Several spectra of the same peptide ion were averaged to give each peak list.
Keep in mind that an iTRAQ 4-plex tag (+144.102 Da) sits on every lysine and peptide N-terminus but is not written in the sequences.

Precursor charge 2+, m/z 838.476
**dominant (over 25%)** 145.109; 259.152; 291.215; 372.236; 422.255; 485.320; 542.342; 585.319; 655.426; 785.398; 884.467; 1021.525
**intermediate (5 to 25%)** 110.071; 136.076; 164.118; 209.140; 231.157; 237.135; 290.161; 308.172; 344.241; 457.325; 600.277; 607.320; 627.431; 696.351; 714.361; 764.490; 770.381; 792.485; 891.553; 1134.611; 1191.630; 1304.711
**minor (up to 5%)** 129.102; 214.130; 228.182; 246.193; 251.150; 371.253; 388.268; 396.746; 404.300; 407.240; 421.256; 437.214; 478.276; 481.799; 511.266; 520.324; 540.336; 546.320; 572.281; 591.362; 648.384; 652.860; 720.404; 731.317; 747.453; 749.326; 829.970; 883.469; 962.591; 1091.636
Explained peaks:
y1 +K 291.215
y2 +M 422.255
y3 +Y 585.319
y4 +E 714.361
y5 +A 785.398
y6 +V 884.467
y7 +H 1021.525
y7^2 511.266
y8 +I 1134.611
y9 +G 1191.630
y10 +L 1304.711
y10^2 652.860
b1 +N 259.152
b2 +I 372.236
b3 +L 485.320
b4 +G 542.342
b5 +I 655.426
b6 +H 792.485
b6^2 396.746
b7 +V 891.553
b8 +A 962.591
b8^2 481.799
b9 +E 1091.636
b9^2 546.320
y4-H2O 696.351
a1 231.157
a2 344.241
a3 457.325
a5 627.431
a6 764.490
precursor-NH3^2 829.970
internal-HV-CO 209.140
internal-HV 237.135
internal-IH 251.150
internal-GIH 308.172
internal-GIHV 407.240
internal-LGIH 421.256
internal-HVAE 437.214
H immonium 110.071
Y immonium 136.076
intact tag 145.109
Interpretation: NILGIHVAEYMK
Estimated probability: 99%

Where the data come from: Sample from Plasmodium falciparum. Fragmentation technique: HCD.